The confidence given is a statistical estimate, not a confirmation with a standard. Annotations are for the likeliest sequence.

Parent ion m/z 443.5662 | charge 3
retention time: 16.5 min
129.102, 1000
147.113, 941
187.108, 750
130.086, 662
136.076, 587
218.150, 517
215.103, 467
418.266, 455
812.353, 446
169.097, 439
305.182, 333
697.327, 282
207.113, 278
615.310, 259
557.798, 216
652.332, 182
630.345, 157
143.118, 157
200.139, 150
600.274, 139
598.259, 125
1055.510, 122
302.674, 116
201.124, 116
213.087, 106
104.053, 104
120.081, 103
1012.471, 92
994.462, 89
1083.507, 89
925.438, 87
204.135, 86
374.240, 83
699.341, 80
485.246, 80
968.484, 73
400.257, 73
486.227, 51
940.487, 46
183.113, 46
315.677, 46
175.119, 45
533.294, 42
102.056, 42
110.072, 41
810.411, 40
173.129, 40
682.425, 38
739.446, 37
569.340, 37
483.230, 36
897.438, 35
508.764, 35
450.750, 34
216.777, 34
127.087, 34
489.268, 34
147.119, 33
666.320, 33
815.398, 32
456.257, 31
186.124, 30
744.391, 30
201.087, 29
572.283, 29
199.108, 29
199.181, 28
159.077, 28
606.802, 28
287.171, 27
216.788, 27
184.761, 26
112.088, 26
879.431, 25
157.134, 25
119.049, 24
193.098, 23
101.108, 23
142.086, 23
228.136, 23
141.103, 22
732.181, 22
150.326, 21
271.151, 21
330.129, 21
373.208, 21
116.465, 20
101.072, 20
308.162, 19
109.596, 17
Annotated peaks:
y1 +K	147.113
y2 +A	218.150
y3 +S	305.182
y4 +L	418.266
y5 +D	533.294
y6 +P	630.345
y6(2+)	315.677
y7 +N	744.391
y8(2+) +R	450.750
y10(2+) +VD	557.798
y11(2+) +D	615.310
b2 +VD	215.103
b6	699.341
y1-18	129.102
y1-17	130.086
y2-18	200.139
y2-17	201.124
y3-18	287.171
y4-18	400.257
y11-17(2+)	606.802
a2	187.108
int. SA	159.077
int. PD	213.087
int. RN	271.151
int. DVD	330.129
int. DRNP	483.230
int. VDRN	485.246
K immonium	101.108
R-17 immonium	112.088
Sequences that fit:
- VDVDRNPDLSAK (99%)
PTMs: none; Precursor mass error: +2.7 ppm; Bonds covered: 10 of 11

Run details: Enzymatic digestion was performed using trypsin. How were the spectra acquired? On Q Exactive HF, using HCD.